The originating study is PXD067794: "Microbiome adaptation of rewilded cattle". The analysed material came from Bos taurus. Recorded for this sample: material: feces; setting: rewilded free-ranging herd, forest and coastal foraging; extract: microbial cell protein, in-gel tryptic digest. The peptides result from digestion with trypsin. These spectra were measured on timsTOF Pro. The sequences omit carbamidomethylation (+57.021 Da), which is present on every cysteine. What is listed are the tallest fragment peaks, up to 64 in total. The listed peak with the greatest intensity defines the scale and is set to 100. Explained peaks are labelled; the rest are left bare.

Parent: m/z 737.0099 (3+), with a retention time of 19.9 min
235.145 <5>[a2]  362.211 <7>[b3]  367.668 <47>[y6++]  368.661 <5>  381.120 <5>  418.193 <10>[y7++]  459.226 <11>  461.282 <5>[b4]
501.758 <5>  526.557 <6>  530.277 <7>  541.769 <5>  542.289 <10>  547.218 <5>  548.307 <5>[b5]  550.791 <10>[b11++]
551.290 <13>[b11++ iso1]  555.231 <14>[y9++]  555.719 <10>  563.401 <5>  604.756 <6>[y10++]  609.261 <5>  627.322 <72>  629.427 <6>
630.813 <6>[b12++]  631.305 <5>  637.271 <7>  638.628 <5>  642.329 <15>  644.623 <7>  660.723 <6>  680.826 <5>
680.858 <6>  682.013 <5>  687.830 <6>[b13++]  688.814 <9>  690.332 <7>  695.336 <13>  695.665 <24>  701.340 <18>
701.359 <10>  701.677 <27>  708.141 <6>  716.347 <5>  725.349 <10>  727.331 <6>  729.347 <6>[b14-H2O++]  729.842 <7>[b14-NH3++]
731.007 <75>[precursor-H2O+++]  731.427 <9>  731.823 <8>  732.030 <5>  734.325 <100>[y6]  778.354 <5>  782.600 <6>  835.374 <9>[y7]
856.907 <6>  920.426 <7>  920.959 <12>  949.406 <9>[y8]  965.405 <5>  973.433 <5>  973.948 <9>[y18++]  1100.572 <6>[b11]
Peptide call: YVVVSHTAGSVCNTP[Oxidation]ASCQR (prob. 25%)